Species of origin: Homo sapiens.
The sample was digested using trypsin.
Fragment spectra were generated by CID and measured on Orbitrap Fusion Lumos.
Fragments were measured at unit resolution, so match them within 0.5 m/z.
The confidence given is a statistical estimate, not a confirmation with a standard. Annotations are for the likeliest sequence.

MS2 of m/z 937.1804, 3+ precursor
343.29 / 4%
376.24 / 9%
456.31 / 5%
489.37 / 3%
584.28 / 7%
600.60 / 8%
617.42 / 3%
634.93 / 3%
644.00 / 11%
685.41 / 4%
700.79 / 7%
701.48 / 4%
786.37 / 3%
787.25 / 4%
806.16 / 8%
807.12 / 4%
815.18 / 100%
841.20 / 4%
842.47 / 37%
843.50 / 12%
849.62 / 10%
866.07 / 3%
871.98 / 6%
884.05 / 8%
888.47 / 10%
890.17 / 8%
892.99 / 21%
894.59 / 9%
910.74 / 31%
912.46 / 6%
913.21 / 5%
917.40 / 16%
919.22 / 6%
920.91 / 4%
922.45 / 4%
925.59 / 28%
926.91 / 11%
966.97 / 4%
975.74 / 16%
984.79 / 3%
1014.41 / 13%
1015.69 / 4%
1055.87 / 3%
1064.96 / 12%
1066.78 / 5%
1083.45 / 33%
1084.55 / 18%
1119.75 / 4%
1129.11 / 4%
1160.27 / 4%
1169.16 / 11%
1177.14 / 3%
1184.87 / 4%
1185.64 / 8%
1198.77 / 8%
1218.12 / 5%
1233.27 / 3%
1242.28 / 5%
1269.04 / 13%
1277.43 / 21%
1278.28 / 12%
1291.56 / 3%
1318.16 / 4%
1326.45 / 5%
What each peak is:
- 376.24: y_1+
- 489.37: y_2+
- 617.42: y_3+
- 842.47: y_5+
- 600.60: y_6++
- 644.00: y_7++
- 815.18: y_10++
- 456.31: b_2+
- 584.28: b_3+
- 685.41: b_4+
- 786.37: b_5+
- 1014.41: b_7+
- 849.62: y_11-H3PO4++
- 1083.45: b_8-H3PO4+
- 806.16: b_12++ or y_10-H2O++
- 843.50: y_5+ isotope
- 1084.55: b_8-H3PO4+ isotope
Peptide matches:
1. [TMT6plex]-LLQTTNNS[Phospho]PMNSK[TMT6plex]PQQIK[TMT6plex] - probable, 95%
Chemical formula: C110[13C]12H209N29[15N]3O38PS | Error: +0.6 ppm | Backbone bonds with an ion: 12 of 17 | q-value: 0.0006 | Taxon: Homo sapiens | Precursor neutral mass: 2808.519 Da | Order not fixed by the main ion series: L1-L2, P9-N11, P14-Q15